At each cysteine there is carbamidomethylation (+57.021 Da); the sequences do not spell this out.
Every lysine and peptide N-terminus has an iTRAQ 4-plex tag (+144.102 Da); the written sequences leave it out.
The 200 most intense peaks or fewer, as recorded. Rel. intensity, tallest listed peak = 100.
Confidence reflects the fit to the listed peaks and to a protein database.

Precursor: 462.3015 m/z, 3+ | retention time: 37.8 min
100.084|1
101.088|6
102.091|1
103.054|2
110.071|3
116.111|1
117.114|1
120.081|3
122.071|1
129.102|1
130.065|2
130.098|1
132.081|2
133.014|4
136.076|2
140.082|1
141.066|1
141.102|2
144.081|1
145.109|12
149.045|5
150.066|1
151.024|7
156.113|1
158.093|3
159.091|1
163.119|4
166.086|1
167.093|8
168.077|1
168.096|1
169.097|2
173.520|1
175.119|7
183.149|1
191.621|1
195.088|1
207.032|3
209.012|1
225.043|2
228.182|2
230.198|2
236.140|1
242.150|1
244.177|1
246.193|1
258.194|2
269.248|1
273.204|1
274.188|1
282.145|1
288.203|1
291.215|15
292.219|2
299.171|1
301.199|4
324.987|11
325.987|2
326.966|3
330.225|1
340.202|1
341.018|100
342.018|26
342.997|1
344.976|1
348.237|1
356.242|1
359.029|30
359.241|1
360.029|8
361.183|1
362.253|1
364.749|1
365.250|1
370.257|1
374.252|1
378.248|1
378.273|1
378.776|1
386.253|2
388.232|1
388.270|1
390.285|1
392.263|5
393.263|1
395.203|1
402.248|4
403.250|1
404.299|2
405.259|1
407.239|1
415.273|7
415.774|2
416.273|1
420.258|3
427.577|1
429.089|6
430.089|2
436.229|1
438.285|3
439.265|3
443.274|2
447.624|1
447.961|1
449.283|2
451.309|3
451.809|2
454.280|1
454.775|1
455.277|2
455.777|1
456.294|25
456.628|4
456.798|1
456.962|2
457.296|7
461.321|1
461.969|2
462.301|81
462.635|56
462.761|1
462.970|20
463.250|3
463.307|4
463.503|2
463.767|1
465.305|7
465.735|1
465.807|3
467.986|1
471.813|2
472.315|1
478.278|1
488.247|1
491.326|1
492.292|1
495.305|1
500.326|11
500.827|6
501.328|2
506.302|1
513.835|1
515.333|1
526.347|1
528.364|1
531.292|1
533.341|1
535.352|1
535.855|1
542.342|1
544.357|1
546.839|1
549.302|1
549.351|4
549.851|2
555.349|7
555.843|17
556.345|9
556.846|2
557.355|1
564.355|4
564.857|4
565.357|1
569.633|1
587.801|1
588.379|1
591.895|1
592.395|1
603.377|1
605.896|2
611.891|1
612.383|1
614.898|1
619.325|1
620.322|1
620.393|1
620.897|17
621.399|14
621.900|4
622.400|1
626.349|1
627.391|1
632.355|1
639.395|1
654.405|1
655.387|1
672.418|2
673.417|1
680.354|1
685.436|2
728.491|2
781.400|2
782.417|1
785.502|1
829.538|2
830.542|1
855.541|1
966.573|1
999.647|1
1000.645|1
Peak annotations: {"175.119": "y1", "288.203": "y2", "359.241": "y3", "456.294": "y4", "728.491": "y5", "364.749": "y5++", "829.538": "y6", "415.273": "y6++", "471.813": "y7++", "999.647": "y8", "500.326": "y8++", "564.355": "y9++", "258.194": "b1", "386.253": "b2", "443.274": "b3", "465.305": "b6++", "513.835": "b7++", "549.351": "b8++", "605.896": "b9++", "158.093": "y1-NH3", "438.285": "y4-H2O", "439.265": "y4-NH3", "555.349": "y9-H2O++", "555.843": "y9-NH3++", "639.395": "b5-H2O", "230.198": "a1", "462.301": "prec+++", "299.171": "int. QGI", "542.342": "int. TKPA", "544.357": "int. GITK", "145.109": "whole tag", "116.111": "reporter ion", "117.114": "reporter ion", "365.250": "y5++ iso1", "415.774": "y6++ iso1", "416.273": "y6++ iso2", "462.635": "prec+++ iso1", "462.970": "prec+++ iso2", "463.307": "prec+++ iso3", "465.807": "b6++ iso1", "472.315": "y7++ iso1", "500.827": "y8++ iso1", "501.328": "y8++ iso2", "549.851": "b8++ iso1", "556.345": "y9-NH3++ iso1", "556.846": "y9-NH3++ iso2", "564.857": "y9++ iso1", "565.357": "y9++ iso2", "830.542": "y6 iso1", "1000.645": "y8 iso1"}
Potential peptides:
1. IQGITKPAIR (almost certain, 99%)
Modified residues: only the fixed ones | Intensity explained: 43% | Backbone bonds with an ion: 9 of 9 | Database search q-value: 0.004 | Species: Homo sapiens | Observed mass: 1383.883 Da | Order not fixed by the main ion series: none

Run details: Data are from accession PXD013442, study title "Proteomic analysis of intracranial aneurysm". Sample source (organism): Homo sapiens. Conditions of this sample: material: brain vessel tissue; groups in itraq mix: control and three intracranial aneurysm subgroups (pooled). Protein cleavage by trypsin. Which instrument and fragmentation? LTQ Orbitrap and HCD.